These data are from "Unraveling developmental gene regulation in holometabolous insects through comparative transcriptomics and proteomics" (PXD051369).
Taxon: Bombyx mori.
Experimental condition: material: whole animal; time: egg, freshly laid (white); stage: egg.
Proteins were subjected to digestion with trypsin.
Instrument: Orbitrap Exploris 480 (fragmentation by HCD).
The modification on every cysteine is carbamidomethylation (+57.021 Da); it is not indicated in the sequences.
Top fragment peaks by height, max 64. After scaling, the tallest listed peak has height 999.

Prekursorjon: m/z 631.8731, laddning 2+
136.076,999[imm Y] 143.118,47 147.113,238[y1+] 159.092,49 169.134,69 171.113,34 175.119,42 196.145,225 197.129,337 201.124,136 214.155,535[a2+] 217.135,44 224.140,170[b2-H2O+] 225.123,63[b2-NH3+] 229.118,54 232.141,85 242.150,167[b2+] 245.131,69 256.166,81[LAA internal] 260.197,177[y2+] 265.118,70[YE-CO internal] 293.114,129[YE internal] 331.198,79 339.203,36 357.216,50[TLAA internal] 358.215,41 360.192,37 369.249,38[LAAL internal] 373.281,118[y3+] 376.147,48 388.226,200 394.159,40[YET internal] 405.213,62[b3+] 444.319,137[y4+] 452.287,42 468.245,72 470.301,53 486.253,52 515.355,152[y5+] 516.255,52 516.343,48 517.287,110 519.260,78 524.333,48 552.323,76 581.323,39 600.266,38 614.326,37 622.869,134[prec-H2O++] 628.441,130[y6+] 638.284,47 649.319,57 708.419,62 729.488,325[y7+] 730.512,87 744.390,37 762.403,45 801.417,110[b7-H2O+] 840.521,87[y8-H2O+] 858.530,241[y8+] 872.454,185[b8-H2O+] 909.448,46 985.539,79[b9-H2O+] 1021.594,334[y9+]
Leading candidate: QLYETLAALLK
Chance of being right: 0.99
Close rivals: n/a
Modified residues: none; Formula: C59H99N13O17; Calculated monoisotopic mass: 1261.7282 Da; Explained intensity: 64%; Residues the ladder does not order: Q1-L2